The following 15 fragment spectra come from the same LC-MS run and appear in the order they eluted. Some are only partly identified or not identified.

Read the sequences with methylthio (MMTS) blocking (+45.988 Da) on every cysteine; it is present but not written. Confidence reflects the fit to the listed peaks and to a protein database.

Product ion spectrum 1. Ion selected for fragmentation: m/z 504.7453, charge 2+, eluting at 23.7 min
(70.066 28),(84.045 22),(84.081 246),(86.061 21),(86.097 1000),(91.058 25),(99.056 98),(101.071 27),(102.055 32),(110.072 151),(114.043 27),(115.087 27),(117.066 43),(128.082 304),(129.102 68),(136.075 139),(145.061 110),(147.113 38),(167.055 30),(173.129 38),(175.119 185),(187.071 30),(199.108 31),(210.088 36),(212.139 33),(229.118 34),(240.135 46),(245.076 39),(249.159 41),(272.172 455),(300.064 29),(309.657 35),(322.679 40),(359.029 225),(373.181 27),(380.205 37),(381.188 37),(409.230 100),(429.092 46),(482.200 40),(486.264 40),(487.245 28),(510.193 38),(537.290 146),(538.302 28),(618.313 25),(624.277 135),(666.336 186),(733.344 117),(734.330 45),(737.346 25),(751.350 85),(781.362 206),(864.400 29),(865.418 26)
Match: not identified

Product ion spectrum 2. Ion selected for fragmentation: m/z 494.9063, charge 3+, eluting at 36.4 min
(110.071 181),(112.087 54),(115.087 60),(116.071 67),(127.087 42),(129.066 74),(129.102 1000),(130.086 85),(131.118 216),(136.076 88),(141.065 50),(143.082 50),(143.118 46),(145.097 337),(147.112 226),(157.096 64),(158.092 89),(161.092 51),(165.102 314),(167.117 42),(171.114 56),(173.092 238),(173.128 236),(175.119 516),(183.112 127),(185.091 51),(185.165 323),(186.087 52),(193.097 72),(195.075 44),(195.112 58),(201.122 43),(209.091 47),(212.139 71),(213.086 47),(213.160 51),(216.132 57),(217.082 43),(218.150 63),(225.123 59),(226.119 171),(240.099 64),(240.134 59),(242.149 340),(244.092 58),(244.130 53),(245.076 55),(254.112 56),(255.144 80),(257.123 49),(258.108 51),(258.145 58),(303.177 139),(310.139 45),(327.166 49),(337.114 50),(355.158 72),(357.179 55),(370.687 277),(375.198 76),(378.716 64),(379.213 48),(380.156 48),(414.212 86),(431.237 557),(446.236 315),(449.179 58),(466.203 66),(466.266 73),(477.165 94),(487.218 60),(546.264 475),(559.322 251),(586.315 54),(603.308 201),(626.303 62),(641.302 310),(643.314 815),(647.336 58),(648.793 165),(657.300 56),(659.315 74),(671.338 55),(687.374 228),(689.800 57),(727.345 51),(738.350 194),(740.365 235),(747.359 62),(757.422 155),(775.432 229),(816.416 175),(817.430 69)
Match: unknown

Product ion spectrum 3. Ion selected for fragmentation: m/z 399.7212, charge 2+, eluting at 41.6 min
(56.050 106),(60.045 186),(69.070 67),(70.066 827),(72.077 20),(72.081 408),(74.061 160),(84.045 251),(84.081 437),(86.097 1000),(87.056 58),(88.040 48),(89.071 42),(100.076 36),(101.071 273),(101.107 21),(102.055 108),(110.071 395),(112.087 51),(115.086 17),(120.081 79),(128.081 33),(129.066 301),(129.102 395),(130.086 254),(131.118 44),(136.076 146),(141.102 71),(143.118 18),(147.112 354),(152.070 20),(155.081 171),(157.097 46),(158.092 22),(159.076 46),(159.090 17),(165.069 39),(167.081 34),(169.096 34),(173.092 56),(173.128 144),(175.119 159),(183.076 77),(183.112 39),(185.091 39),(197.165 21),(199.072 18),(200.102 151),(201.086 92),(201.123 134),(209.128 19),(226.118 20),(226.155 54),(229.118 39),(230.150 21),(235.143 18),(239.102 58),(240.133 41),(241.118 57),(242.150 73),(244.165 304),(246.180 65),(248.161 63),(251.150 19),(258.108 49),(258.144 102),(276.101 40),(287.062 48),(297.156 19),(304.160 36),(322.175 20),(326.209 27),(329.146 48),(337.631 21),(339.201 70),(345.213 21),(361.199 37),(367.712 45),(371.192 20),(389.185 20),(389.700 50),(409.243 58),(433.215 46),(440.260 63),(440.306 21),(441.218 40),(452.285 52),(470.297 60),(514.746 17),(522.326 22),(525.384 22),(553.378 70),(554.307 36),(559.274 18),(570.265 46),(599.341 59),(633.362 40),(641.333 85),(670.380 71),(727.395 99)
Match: unidentified

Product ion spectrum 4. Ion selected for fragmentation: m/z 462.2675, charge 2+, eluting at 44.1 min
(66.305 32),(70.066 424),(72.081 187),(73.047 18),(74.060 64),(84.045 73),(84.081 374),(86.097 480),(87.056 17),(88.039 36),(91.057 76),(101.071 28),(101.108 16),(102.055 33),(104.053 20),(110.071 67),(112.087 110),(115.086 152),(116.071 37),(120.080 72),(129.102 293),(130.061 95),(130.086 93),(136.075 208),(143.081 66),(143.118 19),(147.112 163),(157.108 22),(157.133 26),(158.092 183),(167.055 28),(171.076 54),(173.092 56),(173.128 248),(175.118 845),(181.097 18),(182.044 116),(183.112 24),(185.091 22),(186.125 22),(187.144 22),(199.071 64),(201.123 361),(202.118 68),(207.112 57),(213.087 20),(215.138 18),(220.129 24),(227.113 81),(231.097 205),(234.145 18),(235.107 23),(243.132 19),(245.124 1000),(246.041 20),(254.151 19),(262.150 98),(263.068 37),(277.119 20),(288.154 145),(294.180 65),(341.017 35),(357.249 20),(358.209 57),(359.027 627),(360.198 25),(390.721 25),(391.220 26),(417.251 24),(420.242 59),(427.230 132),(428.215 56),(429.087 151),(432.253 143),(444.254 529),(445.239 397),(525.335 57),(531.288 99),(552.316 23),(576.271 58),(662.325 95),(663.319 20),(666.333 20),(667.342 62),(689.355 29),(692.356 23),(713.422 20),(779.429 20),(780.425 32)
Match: no peptide assigned

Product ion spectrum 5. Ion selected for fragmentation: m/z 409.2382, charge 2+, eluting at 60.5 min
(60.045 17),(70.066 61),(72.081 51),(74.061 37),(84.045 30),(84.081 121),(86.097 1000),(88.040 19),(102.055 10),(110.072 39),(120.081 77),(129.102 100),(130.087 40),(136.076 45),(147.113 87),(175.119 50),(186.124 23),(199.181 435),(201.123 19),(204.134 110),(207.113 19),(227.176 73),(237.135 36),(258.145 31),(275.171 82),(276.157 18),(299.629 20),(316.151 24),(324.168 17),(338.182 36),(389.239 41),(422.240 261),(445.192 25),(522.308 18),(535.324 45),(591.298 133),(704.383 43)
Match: LLSDLEK (prob. 85%)
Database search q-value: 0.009 | Organism: Saccharomyces cerevisiae
Assigned peaks:
imm(L/I): 86.097
a2: 199.181
y5: 591.298
imm(K-NH3): 84.081
y1-H2O: 129.102
y1: 147.113
b2: 227.176
y6: 704.383
y3: 389.239
y1-NH3: 130.087
y2-H2O: 258.145
imm(E-H2O): 84.045
internal SDLE: 445.192
internal LSD: 316.151
internal LS: 201.123
imm(D): 88.040
y2: 276.157
imm(S): 60.045
imm(E): 102.055

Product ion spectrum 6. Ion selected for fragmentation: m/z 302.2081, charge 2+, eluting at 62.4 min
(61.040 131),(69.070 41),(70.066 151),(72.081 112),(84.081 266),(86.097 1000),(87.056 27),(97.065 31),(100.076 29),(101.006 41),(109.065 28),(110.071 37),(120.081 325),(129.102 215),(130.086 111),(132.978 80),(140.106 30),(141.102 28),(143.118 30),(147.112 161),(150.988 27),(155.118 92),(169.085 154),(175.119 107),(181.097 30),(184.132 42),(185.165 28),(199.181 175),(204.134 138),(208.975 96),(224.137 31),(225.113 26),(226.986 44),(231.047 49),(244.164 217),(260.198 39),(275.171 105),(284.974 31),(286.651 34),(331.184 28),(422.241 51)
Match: none found

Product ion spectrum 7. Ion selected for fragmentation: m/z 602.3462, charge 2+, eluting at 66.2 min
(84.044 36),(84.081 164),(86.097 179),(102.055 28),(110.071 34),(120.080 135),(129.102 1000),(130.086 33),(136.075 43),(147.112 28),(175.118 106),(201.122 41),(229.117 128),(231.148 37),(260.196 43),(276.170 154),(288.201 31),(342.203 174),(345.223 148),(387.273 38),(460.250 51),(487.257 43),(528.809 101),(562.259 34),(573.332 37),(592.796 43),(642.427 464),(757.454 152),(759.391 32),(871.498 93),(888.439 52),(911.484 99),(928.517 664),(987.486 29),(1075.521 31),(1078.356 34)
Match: unknown

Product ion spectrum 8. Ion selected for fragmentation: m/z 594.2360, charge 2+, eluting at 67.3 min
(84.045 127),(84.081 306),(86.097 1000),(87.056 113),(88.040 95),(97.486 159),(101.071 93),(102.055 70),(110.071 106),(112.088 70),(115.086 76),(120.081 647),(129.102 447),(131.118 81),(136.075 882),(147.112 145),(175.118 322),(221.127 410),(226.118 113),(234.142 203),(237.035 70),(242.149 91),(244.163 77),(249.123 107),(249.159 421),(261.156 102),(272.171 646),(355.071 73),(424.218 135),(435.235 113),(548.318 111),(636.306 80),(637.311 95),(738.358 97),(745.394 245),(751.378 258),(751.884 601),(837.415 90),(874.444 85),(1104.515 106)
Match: DCNNM[+15.9949]LYPR (prob. 55%)
Assigned peaks:
imm(L/I): 86.097
imm(Y): 136.075
y2: 272.171
y1: 175.118
y6-CH4SO: 745.394
imm(N): 87.056
y3: 435.235
y4: 548.318
a1: 88.040
imm(R-NH3): 112.088
a2: 237.035

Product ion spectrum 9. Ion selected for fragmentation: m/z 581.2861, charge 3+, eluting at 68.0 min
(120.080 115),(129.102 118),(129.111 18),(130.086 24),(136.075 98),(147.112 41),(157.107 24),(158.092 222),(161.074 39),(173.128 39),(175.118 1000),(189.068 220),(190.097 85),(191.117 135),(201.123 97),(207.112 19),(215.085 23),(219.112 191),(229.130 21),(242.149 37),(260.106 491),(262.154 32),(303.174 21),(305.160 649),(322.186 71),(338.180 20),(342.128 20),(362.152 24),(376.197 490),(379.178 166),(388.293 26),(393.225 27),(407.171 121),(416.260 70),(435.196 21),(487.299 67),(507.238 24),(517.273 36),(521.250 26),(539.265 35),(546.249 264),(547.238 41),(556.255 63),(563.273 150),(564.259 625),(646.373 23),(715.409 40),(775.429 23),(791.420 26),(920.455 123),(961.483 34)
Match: no confident match

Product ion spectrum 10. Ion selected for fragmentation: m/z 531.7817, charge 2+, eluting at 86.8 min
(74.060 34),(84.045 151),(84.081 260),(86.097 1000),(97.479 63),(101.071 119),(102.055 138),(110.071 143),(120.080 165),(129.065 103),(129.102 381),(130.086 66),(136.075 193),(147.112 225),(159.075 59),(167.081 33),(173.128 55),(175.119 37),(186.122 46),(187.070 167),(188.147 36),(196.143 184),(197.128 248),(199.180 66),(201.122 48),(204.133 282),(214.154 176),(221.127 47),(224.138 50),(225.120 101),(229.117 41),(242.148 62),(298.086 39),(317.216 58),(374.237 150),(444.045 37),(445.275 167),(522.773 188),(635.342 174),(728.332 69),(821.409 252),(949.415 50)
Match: none found

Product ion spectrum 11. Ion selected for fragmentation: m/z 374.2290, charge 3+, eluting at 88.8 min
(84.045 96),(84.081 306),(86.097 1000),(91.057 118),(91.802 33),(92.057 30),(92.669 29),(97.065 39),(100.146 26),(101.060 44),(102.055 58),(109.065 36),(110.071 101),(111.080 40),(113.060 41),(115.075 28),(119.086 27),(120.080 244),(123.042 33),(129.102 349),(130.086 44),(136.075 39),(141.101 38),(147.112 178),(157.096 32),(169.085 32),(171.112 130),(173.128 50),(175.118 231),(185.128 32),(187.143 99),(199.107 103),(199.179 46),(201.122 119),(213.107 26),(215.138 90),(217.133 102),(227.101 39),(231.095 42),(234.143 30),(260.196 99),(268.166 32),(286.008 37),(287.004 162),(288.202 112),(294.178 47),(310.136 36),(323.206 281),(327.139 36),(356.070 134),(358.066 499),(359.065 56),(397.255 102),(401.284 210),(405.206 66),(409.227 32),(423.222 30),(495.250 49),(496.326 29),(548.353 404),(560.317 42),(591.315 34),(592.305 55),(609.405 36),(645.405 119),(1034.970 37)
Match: unassigned

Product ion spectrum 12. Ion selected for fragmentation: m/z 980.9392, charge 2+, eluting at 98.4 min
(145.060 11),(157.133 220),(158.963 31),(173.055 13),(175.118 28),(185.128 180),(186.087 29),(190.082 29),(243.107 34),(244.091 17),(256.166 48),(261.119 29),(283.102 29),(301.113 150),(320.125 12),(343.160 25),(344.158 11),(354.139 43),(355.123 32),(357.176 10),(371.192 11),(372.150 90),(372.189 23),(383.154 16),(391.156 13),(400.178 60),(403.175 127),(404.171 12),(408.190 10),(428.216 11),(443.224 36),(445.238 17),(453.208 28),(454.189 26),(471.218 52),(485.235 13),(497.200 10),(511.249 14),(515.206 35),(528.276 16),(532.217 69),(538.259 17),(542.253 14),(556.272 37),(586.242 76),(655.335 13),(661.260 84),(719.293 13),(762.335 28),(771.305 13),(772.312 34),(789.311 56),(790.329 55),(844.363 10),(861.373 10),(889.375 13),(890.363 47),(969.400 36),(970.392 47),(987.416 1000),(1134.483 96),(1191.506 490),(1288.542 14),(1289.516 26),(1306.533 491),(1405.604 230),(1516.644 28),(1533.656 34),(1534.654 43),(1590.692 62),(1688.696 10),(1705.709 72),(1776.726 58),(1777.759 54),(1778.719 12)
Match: unidentified

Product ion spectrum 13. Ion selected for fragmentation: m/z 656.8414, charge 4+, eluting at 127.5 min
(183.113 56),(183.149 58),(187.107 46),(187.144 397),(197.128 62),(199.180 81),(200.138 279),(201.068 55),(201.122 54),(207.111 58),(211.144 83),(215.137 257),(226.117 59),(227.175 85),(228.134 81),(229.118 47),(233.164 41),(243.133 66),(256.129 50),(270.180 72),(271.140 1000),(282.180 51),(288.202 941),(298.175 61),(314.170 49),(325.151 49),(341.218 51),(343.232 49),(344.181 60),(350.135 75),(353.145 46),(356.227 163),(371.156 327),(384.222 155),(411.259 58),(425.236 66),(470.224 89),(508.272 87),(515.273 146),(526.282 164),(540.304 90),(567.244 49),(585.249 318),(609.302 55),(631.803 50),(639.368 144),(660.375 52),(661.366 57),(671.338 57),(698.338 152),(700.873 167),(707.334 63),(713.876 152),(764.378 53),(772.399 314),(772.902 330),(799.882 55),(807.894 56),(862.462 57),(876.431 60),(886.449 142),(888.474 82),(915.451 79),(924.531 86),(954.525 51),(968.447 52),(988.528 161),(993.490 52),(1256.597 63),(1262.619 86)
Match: unknown

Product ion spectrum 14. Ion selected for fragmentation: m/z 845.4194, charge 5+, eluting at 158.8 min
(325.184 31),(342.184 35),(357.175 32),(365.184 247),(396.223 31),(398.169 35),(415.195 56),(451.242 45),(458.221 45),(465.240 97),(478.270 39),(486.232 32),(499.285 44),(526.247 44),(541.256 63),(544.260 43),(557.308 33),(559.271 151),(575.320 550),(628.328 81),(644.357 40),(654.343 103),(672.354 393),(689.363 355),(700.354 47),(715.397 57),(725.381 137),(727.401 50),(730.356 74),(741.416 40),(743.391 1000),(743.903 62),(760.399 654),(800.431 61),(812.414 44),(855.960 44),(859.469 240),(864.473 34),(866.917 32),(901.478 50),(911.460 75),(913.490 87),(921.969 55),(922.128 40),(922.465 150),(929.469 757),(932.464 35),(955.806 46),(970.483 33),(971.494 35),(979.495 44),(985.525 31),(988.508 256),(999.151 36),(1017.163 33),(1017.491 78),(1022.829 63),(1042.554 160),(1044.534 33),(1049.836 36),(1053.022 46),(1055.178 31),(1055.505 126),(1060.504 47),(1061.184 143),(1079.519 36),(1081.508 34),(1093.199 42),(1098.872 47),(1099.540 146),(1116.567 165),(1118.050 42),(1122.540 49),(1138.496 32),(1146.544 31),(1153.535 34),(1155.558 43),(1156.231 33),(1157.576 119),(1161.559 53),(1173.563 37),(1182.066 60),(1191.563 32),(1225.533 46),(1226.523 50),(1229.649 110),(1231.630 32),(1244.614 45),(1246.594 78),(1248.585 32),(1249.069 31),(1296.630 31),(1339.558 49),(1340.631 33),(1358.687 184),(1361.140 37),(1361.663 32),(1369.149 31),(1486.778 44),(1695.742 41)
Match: LDNIELSSIGDSTAMTSRSSTVNANDILGNEENDGITKLK (prob. 35%)
Assigned peaks:
b10: 1042.554
y17++: 922.465
y30+++: 1061.184
b11: 1157.576
y17-H2O++: 913.490
y29+++: 1022.829
b23-NH3++: 1182.066
b12: 1244.614
y18++: 979.495
b26++: 1340.631
y18-H2O++: 970.483
b9: 985.525

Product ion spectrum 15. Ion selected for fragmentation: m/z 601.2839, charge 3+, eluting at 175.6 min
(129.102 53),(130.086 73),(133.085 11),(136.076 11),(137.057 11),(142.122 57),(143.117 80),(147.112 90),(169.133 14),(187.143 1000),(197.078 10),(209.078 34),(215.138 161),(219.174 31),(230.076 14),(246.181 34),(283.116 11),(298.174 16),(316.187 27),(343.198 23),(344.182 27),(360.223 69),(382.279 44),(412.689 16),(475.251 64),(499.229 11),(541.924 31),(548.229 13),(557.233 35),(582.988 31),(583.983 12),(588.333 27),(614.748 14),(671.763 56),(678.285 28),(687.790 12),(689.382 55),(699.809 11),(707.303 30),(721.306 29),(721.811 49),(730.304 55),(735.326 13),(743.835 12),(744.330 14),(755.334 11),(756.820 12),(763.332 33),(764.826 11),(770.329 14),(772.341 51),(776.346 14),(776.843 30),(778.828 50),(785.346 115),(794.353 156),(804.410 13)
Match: no confident match

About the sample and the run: The sample was prepared from Saccharomyces cerevisiae. Experimental condition: material: whole cell lysate, affinity pulldown eluate; medium: YPD; time: mid-exponential phase. Digest: trypsin. Acquisition instrument: Q Exactive.